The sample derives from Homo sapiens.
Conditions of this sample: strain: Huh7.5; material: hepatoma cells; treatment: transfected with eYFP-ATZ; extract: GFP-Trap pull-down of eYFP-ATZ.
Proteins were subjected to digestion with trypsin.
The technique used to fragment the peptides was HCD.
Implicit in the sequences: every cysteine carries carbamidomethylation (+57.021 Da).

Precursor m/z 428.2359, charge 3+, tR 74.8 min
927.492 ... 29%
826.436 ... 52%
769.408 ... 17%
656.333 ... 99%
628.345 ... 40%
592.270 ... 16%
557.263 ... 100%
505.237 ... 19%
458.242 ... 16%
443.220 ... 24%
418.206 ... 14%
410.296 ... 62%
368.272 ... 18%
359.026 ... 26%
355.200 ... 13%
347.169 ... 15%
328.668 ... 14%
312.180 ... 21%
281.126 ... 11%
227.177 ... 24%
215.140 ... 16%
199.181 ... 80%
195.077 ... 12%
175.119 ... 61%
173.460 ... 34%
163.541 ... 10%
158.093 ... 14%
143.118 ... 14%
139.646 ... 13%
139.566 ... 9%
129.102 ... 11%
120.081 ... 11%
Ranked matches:
1) LLETGLVNMHR (99%)
Elemental formula: C55H95N17O16S
Theoretical neutral mass: 1281.6863 Da
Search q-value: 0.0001
From protein: Protein MON2 homolog (MON2, Q7Z3U7)
Protein positions: 798-808
Organism: Homo sapiens
Neutral mass: 1281.686 Da
Labelled peaks: 158.093 y1-NH3, 175.119 y1, 199.181 a2, 227.177 b2, 312.180 y2, 328.668 y5++, 443.220 y3, 458.242 internal-LVNM, 557.263 y4, 656.333 y5, 769.408 y6, 826.436 y7, 927.492 y8